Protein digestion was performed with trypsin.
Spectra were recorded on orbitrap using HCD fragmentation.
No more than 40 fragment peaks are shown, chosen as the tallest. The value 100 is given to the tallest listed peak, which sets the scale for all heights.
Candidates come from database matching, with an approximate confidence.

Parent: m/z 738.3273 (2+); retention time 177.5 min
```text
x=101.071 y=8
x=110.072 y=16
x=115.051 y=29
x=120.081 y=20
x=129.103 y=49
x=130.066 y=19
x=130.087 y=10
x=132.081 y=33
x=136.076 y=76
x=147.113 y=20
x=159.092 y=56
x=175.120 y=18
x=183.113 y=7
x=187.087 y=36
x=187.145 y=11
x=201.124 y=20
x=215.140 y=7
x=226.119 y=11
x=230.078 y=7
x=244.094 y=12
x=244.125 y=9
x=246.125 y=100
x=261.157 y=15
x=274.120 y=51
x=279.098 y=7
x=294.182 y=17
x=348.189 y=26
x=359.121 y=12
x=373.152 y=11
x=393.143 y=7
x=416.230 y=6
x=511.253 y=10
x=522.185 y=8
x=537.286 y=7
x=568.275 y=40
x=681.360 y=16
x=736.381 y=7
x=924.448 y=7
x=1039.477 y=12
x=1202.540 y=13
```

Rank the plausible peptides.
SWYDNEIGYSNK, probability 99%

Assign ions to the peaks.
m/z 129.103: y(1)-H2O
m/z 130.087: y(1)-NH3
m/z 136.076: Imm-Y
m/z 147.113: y(1)
m/z 159.092: Imm-W
m/z 230.078: int(DN)
m/z 244.094: int(NE)
m/z 246.125: a(2)
m/z 261.157: y(2)
m/z 274.120: b(2)
m/z 279.098: int(YD)
m/z 348.189: y(3)
m/z 359.121: int(DNE)
m/z 393.143: int(YDN)
m/z 511.253: y(4)
m/z 522.185: int(YDNE)
m/z 568.275: y(5)
m/z 681.360: y(6)
m/z 924.448: y(8)
m/z 1039.477: y(9)
m/z 1202.540: y(10)